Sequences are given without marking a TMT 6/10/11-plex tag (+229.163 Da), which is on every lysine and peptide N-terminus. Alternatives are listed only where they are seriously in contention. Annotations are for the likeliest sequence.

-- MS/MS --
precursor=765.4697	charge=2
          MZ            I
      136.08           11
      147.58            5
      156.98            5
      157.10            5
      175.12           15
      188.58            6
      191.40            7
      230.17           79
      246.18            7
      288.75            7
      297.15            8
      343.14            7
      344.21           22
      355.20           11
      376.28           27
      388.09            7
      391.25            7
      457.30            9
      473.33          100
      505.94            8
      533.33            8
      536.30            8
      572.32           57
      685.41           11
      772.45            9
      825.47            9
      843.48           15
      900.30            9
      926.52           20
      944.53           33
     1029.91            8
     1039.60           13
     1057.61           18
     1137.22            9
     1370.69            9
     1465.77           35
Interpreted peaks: 376.28 is y1 +K | 473.33 is y2 +P | 344.21 is b1 +N | 457.30 is b2 +I | 572.32 is b3 +D | 685.41 is b4 +I | 772.45 is b5 +S | 843.48 is b6 +A | 944.53 is b7 +T | 1057.61 is b8 +I | 825.47 is b6-H2O | 926.52 is b7-H2O | 1039.60 is b8-H2O | 230.17 is whole tag
ID: NIDISATIPK, probability 0.99
PTMs: only the fixed ones
Calculated monoisotopic mass: 1528.9230 Da
Explained intensity: 68%
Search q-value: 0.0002
Source protein: Condensin complex subunit 2 (NCAPH, A0A8C0TZ16)
Stretches of unproven order: none

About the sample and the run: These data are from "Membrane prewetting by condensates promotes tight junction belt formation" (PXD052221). The material is from Canis lupus familiaris. Digest: trypsin. The data come from Orbitrap Fusion Lumos.